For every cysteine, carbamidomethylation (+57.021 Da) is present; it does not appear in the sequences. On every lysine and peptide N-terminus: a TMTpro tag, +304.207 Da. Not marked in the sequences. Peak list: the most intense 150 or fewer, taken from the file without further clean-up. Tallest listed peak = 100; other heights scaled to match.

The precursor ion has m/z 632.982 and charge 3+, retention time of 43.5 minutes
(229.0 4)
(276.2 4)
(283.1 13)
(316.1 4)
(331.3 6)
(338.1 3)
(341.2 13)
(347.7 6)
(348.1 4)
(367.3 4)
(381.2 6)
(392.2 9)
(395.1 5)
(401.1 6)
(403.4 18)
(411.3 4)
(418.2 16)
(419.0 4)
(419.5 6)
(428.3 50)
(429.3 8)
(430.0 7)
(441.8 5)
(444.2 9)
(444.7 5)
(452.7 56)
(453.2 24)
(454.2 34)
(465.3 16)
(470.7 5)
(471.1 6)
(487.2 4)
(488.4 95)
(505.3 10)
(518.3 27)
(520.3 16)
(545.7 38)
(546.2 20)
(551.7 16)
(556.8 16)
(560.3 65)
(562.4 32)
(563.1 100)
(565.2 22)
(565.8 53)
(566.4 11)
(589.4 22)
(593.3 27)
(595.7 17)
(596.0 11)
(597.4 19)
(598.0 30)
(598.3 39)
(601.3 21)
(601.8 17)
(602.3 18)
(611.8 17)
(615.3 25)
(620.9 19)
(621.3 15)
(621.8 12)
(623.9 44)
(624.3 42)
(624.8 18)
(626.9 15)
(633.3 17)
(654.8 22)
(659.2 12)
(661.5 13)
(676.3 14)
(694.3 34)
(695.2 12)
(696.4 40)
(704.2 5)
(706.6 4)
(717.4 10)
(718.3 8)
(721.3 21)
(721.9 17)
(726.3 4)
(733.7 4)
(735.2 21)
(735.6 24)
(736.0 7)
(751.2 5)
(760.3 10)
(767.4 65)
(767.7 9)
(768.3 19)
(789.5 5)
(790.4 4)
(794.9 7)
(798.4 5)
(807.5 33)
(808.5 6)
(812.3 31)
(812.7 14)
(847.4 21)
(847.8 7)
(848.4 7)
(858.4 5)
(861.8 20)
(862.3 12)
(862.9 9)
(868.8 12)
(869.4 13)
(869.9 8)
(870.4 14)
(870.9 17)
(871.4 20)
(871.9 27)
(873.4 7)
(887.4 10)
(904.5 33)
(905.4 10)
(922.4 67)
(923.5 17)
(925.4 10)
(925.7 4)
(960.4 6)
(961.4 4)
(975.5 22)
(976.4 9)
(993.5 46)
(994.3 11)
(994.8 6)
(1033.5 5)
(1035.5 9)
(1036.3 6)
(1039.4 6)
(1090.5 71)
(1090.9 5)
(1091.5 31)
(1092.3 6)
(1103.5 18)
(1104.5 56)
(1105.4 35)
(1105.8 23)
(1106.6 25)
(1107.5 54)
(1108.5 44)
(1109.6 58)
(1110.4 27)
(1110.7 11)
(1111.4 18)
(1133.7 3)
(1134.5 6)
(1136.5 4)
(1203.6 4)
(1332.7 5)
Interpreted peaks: {"331.3": "y3", "428.3": "y4", "283.1": "y5^2", "444.7": "y8^2", "975.5": "y9", "488.4": "y9^2", "1090.5": "y10", "545.7": "y10^2", "1203.6": "y11", "465.3": "b1", "593.3": "b3", "694.3": "b4", "807.5": "b5", "922.4": "b6", "505.3": "b7^2", "1332.7": "b10", "735.6": "b11^2", "812.3": "b13^2", "411.3": "y4-NH3", "676.3": "b4-H2O", "904.5": "b6-H2O", "429.3": "y4 iso1", "695.2": "b4 iso1", "808.5": "b5 iso1", "905.4": "b6-H2O iso1", "923.5": "b6 iso1", "976.4": "y9 iso1"}
Putative peptide: CGATLDSHADHPGVR - very high, 99%
Mods: only the fixed ones
Elemental formula: C72[13C]7H126N24[15N]2O26S
Share of listed intensity explained: 24%
Precursor neutral mass: 1895.924 Da

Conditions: Organism of origin: Streptomyces formicae. Experimental condition: material: whole-cell biomass; medium: SFM agar; time: 5 days growth. The digest was prepared with trypsin. For these measurements the instrument was Orbitrap Eclipse and fragmentation was done by CID. Low-resolution MS/MS; allow 0.5 m/z on fragment masses.